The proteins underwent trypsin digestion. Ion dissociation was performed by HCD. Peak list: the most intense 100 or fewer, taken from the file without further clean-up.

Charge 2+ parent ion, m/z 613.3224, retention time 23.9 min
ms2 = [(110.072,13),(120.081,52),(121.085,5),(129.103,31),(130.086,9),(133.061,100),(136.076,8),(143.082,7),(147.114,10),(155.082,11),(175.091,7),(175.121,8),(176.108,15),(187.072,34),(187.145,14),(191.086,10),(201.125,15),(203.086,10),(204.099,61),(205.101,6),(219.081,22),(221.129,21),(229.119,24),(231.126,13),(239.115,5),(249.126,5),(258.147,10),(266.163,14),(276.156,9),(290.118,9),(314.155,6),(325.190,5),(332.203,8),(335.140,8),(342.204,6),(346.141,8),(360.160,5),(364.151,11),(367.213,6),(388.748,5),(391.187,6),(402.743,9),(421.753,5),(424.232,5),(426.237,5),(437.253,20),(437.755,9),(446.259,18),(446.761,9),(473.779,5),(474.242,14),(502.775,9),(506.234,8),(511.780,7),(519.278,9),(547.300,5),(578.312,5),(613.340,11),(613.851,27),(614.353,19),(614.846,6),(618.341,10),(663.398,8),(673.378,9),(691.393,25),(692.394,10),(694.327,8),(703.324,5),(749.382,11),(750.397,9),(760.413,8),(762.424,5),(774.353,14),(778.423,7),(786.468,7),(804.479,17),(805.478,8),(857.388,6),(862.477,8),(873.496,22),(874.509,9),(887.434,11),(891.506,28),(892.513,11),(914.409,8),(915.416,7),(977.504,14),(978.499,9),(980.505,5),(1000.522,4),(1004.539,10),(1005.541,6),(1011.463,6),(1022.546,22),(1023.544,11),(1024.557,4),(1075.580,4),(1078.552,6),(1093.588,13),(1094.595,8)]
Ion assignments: 110.072 imm H, 133.061 y1+, 155.082 internal GP, 175.091 internal MA-CO, 187.072 y2-NH3+, 191.086 internal SM-CO, 201.125 internal LS, 203.086 internal MA, 204.099 y2+, 205.101 y2+ iso1, 219.081 internal SM, 239.115 internal HT, 266.163 b2+, 290.118 internal SMA, 325.190 internal GPGI, 335.140 y3+, 367.213 b3+, 402.743 b8++, 424.232 b4+, 437.253 b9-H2O++, 437.755 b9-H2O++ iso1, 446.259 b9++, 446.761 b9++ iso1, 502.775 b10-H2O++, 511.780 b10++, 547.300 b11++, 578.312 b6+, 663.398 a7+, 673.378 b7-H2O+, 691.393 b7+, 692.394 b7+ iso1, 786.468 b8-H2O+, 804.479 b8+, 805.478 b8+ iso1, 873.496 b9-H2O+, 891.506 b9+, 892.513 b9+ iso1, 1004.539 b10-H2O+, 1005.541 b10-H2O+ iso1, 1022.546 b10+, 1023.544 b10+ iso1, 1075.580 b11-H2O+, 1093.588 b11+, 1094.595 b11+ iso1
Best match: KHTGPGILSMAN, 50%; or KHTGPGLLSMAN, 50%
Observed mass: 1224.630 Da